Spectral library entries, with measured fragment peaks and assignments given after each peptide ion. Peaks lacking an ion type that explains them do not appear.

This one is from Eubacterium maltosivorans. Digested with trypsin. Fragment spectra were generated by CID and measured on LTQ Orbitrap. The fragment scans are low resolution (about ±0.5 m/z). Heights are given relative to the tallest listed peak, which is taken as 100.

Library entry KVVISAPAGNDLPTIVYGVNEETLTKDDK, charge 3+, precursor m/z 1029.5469
580.39 Th, 2 <b6-H2O>
598.33 Th, 8 <b6>
599.47 Th, 3 <b6 iso1>
606.41 Th, 3 <y5>
961.63 Th, 5 <y17++>
1161.19 Th, 6 <y21++>
1245.36 Th, 100 <y23++>
1280.61 Th, 6 <y24++>
1324.32 Th, 32 <y25++>
1348.62 Th, 12 <y12>
1380.87 Th, 10 <y26++>
1413.62 Th, 13 <b27++>
1430.14 Th, 13 <y27++>
1480.01 Th, 4 <y28++>
1575.68 Th, 3 <b16>
1921.92 Th, 3 <y17>
Confidence in the match: 99%